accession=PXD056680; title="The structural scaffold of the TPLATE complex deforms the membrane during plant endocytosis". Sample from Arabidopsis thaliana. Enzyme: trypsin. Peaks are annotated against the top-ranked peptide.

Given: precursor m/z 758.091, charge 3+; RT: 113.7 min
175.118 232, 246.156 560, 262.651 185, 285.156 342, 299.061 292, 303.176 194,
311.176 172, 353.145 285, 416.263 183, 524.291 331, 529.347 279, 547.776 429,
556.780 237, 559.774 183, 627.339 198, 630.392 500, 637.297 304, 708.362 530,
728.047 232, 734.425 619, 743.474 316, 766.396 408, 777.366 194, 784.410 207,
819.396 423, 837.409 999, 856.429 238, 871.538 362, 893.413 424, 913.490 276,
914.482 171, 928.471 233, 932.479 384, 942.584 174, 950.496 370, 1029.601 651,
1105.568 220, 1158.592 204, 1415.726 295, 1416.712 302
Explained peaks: 175.118 y1, 303.176 y2, 416.263 y3, 529.347 y4, 630.392 y5, 743.474 y6, 871.538 y7, 942.584 y8, 1029.601 y9, 285.156 b2, 627.339 b5, 928.471 b8
Candidates, best first:
  (+57.02)-VQTLQTEATTLSAQLTLLQR (low)
Neutral mass: 2271.251 Da